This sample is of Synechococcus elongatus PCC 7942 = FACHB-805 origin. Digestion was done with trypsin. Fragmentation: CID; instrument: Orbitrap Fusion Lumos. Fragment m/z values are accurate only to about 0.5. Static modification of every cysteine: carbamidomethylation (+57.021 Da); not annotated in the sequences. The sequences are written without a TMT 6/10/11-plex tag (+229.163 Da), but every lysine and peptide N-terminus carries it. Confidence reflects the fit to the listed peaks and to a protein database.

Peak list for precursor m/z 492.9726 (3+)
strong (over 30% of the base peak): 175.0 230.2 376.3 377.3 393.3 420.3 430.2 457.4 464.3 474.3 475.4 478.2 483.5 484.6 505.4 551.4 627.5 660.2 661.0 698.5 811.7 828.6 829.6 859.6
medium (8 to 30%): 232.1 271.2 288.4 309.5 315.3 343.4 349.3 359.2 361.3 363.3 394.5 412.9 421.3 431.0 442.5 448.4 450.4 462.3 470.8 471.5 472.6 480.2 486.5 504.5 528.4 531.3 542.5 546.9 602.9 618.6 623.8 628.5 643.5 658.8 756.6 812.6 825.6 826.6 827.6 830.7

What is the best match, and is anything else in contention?
1. IVSTSAALEK [99%]

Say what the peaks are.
{"505.4": "y2", "430.2": "b7²⁺", "376.3": "y1", "859.6": "b7", "551.4": "b9²⁺", "343.4": "b1", "618.6": "y3", "442.5": "b2", "315.3": "a1", "542.5": "b9-H2O²⁺"}

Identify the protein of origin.
Large ribosomal subunit protein uL4 (rplD, Q31L08), residues 194 to 203.

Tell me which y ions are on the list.
y1, y2 and y3.

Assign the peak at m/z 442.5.
m/z: 442.5 | Ion: b2 | Description: the first 2 residues (IV), charge 1+